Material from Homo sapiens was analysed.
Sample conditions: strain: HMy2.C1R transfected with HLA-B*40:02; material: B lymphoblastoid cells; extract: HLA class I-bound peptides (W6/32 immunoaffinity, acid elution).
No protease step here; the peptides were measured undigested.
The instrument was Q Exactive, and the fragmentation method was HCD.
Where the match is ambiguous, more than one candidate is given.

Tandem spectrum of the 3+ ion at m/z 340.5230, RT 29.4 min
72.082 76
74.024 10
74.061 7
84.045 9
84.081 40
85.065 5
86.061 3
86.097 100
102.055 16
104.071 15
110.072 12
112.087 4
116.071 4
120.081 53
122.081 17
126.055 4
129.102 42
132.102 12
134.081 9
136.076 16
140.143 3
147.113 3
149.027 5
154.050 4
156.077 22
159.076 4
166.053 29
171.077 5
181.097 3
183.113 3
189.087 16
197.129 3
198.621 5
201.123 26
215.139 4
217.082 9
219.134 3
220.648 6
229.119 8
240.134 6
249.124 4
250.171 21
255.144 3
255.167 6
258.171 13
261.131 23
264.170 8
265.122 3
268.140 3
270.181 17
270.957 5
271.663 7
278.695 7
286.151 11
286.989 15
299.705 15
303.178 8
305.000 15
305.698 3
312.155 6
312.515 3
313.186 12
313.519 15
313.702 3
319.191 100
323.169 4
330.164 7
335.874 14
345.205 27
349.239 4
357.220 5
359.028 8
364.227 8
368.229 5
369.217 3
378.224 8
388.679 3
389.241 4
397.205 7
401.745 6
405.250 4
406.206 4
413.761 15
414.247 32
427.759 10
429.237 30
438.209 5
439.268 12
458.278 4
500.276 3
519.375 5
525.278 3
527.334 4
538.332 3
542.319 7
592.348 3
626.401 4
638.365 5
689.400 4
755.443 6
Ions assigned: 166.053 is y_1, 265.122 is y_2, 286.151 is b_2, 414.247 is b_3, 527.334 is b_4, 264.170 is b_4 2+, 626.401 is b_5, 313.702 is b_5 2+, 755.443 is b_6, 378.224 is b_6 2+, 427.759 is b_7 2+, 201.123 is y_2-CH4SO, 330.164 is y_3-CH4SO, 429.237 is y_4-CH4SO, 542.319 is y_5-CH4SO, 268.140 is b_2-H2O, 198.621 is b_3-H2O 2+, 255.167 is b_4-H2O 2+, 369.217 is b_6-H2O 2+, 319.191 is prec-CH4SO 3+, 72.082 is immonium V, 84.045 is immonium E-H2O, 84.081 is immonium K-NH3, 86.097 is immonium L/I, 102.055 is immonium E, 112.087 is immonium R-NH3
Sequences that fit:
#1 REKIVEVM(ox) (0.99)
PTMs: oxidation on M8
Molecular formula: C43H78N12O14S
Calculated monoisotopic mass: 1018.5481 Da
Precursor mass error: -0.9 ppm
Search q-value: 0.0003
Protein match: Actin-related protein 2 (ACTR2, P61160)
Position in protein: 120-127
Taxon: Homo sapiens
Measured neutral mass: 1018.547 Da